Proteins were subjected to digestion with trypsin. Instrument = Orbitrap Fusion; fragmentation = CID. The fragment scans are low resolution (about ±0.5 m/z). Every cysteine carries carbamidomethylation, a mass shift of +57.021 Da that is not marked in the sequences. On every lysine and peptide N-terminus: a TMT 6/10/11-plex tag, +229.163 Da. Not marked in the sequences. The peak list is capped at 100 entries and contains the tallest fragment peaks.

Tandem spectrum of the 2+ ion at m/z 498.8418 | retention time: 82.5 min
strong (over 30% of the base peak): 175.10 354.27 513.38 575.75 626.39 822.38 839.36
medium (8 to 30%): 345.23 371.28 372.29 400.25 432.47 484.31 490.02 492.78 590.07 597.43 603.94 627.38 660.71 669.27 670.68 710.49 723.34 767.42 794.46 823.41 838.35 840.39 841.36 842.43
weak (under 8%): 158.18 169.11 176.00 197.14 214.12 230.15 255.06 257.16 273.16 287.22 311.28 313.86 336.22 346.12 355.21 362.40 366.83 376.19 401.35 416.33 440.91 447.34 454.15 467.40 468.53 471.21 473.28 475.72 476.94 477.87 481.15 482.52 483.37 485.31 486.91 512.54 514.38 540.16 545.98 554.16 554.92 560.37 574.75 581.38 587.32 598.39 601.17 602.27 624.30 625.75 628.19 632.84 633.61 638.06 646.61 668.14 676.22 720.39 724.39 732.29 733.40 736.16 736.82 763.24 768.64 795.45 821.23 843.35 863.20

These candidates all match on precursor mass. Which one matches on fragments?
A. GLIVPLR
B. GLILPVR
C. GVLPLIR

Candidate B. Matched ions (b and y): 8 for A, 11 for B and 5 for C.

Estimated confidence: 99%
Fragment matches: 175.10 = y1; 257.16 = y2-NH3; 287.22 = b1; 371.28 = y3; 372.29 = a2; 400.25 = b2; 401.35 = b2 iso1; 484.31 = y4; 490.02 = prec-H2O^2; 513.38 = b3; 514.38 = b3 iso1; 597.43 = y5; 626.39 = b4; 627.38 = b4 iso1; 710.49 = y6; 723.34 = b5; 724.39 = b5 iso1